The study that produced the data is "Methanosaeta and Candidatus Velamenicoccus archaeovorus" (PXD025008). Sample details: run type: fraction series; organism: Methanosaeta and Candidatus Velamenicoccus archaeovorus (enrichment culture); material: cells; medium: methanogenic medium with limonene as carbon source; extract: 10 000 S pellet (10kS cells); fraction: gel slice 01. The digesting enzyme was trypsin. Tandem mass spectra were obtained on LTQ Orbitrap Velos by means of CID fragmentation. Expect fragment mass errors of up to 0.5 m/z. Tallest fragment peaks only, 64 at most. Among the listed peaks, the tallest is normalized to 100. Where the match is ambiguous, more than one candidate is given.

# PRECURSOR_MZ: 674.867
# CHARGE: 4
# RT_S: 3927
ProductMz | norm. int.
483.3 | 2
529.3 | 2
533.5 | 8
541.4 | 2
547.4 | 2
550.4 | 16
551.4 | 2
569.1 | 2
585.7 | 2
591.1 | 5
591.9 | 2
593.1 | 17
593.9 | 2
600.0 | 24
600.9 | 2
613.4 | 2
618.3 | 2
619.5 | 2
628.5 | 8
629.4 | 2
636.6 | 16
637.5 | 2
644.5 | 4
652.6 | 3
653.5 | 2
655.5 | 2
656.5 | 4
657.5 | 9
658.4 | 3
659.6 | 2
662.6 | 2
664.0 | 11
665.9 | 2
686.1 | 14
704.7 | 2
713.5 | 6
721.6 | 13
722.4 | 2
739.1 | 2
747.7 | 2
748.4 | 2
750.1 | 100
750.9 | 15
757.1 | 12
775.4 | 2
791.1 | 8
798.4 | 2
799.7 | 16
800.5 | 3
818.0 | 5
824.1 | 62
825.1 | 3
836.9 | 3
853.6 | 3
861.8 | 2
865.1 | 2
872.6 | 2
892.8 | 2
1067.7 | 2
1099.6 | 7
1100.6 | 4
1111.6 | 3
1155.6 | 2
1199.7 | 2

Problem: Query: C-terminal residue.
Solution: Residue: arginine (R).

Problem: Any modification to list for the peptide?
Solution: No modification to report.

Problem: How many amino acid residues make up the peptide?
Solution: It contains 26 residues.

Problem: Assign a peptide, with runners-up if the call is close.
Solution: NLVRPFADGEVGAVSGDLILGGDLRR 0.99

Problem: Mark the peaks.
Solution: y11 2+ = 593.1; y12 2+ = 636.6; y13 2+ = 686.1; y14 2+ = 721.6; y15 2+ = 750.1; y16 2+ = 799.7; y20 3+ = 657.5; y24 3+ = 824.1; b10 = 1099.6; b10 2+ = 550.4; b11 2+ = 600.0; b12 2+ = 628.5; b13 2+ = 664.0; b14 2+ = 713.5; b15 2+ = 757.1; b10 isotope = 1100.6

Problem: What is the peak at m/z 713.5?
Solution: Assignment for m/z 713.5: b14 2+, i.e. the first 14 residues (NLVRPFADGEVGAV), charge 2+.

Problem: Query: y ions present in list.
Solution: y11, y12, y13, y14, y15, y16, y20 and y24.

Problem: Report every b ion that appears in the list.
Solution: b10, b11, b12, b13, b14 and b15.

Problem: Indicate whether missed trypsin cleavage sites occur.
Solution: Yes; the enzyme missed 1, after R25.